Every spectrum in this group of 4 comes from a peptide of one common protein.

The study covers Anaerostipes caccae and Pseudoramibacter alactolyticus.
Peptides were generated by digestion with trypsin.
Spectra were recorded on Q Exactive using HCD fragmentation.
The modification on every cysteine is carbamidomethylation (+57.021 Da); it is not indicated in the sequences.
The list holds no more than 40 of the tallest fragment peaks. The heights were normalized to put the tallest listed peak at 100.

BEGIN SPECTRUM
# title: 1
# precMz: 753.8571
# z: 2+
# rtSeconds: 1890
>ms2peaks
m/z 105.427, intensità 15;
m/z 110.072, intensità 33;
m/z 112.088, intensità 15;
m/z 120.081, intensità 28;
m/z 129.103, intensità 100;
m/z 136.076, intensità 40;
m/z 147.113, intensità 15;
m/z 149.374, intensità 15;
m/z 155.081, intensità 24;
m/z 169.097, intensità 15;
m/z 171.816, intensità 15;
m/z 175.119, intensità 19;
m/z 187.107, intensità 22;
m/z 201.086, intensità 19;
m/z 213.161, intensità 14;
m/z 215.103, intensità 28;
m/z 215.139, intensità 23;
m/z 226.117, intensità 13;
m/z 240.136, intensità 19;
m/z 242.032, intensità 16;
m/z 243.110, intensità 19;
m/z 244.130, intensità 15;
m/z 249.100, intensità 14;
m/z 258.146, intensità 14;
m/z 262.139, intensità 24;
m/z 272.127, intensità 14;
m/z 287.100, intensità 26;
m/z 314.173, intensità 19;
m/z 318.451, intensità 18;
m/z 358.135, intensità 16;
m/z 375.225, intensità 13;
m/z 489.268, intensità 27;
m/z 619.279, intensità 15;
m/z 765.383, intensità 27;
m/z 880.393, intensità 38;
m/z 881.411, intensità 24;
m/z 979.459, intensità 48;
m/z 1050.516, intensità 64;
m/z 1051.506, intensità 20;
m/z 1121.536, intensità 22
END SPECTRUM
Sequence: VDGNAAVDFENIDK
Posterior probability: 99%
Fragment ions: 120.081 = Imm-F; 129.103 = y1-18; 147.113 = y1; 187.107 = a2; 215.103 = b2; 243.110 = int. GNA; 244.130 = a3; 262.139 = y2; 272.127 = b3; 287.100 = int. DGN; 358.135 = int. DGNA; 375.225 = y3; 489.268 = y4; 765.383 = y6; 880.393 = y7; 979.459 = y8; 1050.516 = y9; 1121.536 = y10

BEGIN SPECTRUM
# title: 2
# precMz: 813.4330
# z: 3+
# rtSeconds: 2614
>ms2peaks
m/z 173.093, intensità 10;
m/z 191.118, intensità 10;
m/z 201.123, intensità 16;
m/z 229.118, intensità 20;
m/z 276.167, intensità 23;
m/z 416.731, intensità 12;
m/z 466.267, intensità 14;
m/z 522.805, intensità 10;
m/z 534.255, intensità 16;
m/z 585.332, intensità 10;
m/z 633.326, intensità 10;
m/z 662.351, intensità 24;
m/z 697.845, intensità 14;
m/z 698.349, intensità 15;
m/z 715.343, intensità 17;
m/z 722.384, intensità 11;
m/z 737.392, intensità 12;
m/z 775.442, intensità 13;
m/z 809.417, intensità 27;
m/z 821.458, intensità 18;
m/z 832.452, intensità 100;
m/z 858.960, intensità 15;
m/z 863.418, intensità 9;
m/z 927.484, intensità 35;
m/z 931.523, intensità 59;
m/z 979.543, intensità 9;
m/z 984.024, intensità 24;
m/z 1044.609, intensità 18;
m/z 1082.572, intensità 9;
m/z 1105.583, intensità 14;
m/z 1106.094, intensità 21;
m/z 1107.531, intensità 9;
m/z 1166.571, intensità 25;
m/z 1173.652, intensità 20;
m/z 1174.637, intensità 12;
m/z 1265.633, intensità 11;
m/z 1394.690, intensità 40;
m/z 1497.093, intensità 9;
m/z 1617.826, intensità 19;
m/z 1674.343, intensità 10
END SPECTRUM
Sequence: VESGVLHVSEEVEIVGIKEETR
Posterior probability: 99%
Fragment ions: 201.123 = a2; 229.118 = b2; 276.167 = y2; 416.731 = y7^2; 466.267 = y8^2; 522.805 = y9^2; 534.255 = y4; 585.332 = b6; 633.326 = b12^2; 662.351 = y5; 697.845 = b13^2; 698.349 = b13^2 iso1; 722.384 = b7; 737.392 = y20^3; 775.442 = y6; 809.417 = y14^2; 821.458 = b8; 832.452 = y7; 858.960 = y15^2; 927.484 = y16^2; 931.523 = y8; 984.024 = y17^2; 1044.609 = y9; 1105.583 = y20^2; 1106.094 = y20^2 iso1; 1166.571 = b11; 1173.652 = y10; 1265.633 = b12; 1394.690 = b13; 1617.826 = y14

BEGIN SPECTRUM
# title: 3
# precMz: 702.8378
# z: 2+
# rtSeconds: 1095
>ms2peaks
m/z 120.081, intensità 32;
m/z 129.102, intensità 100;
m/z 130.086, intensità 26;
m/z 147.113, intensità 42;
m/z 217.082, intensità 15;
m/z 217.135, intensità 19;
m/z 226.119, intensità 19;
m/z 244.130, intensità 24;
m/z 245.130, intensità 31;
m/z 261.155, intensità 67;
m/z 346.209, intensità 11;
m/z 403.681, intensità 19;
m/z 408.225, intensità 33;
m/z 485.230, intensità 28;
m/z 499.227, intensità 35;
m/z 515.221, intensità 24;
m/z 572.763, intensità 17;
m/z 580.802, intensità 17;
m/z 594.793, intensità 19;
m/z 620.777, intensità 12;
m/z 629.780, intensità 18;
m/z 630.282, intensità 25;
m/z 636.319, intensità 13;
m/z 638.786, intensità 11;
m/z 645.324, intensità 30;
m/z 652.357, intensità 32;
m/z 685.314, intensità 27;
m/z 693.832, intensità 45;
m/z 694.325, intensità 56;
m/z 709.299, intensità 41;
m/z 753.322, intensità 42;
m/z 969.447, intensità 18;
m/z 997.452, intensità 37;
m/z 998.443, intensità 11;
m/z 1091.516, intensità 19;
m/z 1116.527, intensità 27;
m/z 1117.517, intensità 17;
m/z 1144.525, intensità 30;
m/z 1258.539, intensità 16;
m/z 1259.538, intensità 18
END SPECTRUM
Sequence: DEGGRHTPFFNK
Posterior probability: 99%
Fragment ions: 120.081 = Imm-F; 129.102 = y1-18; 130.086 = y1-17; 147.113 = y1; 217.082 = a2; 217.135 = int. PF-28; 244.130 = y2-17; 245.130 = int. PF; 261.155 = y2; 408.225 = y3; 499.227 = b9^2; 515.221 = b5; 572.763 = b10^2; 580.802 = y10^2; 620.777 = b11-18^2; 629.780 = b11^2; 630.282 = b11^2 iso1; 636.319 = y11-18^2; 645.324 = y11^2; 693.832 = parent-18^2; 694.325 = parent-17^2; 753.322 = b7; 969.447 = a9; 997.452 = b9; 1116.527 = a10; 1144.525 = b10

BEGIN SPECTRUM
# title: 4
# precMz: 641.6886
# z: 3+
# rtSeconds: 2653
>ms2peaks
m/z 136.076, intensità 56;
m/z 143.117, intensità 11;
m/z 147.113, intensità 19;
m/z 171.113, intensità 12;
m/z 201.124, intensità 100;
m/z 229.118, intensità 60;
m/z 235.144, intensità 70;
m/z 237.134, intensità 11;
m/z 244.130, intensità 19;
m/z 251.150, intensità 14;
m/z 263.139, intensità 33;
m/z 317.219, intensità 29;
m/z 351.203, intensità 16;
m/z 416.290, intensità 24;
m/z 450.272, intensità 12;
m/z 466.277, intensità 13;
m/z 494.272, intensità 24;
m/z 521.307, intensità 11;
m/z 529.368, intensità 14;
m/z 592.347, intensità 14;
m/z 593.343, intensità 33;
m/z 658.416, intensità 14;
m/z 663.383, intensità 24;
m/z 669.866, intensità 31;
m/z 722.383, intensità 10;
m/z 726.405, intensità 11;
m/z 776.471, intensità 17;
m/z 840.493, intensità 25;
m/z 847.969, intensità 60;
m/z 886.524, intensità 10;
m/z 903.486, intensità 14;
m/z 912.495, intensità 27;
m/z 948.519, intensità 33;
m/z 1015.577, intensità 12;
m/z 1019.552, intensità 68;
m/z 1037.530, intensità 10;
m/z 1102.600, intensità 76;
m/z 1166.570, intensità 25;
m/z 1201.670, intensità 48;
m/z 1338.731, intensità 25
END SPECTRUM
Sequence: VESGVLHVSEEVEIVGIK
Posterior probability: 99%
Fragment ions: 143.117 = int. GI-28; 147.113 = y1; 171.113 = int. GI; 201.124 = a2; 229.118 = b2; 237.134 = int. HV; 244.130 = int. SGV; 251.150 = int. LH; 317.219 = y3; 416.290 = y4; 529.368 = y5; 658.416 = y6; 669.866 = y12^2; 722.383 = b7; 726.405 = y13^2; 847.969 = y16^2; 886.524 = y8; 903.486 = y17-18^2; 912.495 = y17^2; 1015.577 = y9; 1037.530 = b10; 1102.600 = y10; 1166.570 = b11; 1201.670 = y11; 1338.731 = y12
Likely co-fragmented peptide: VYAGDIAAAVGFK (2+, m/z 641.35): 263.139 = b2; 351.203 = y3; 450.272 = y4; 521.307 = y5; 592.347 = y6; 663.383 = y7; 776.471 = y8; 948.519 = y10; 1019.552 = y11

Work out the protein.
Elongation factor Tu (tuf, B0MHF0, Anaerostipes caccae).

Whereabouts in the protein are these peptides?
VDGNAAVDFENIDK (40-53), VESGVLHVSEEVEIVGIK (234-251), VESGVLHVSEEVEIVGIKEETR (234-255), DEGGRHTPFFNK (318-329).

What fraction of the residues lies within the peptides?
They cover 12% of the protein, 48 of its 397 residues.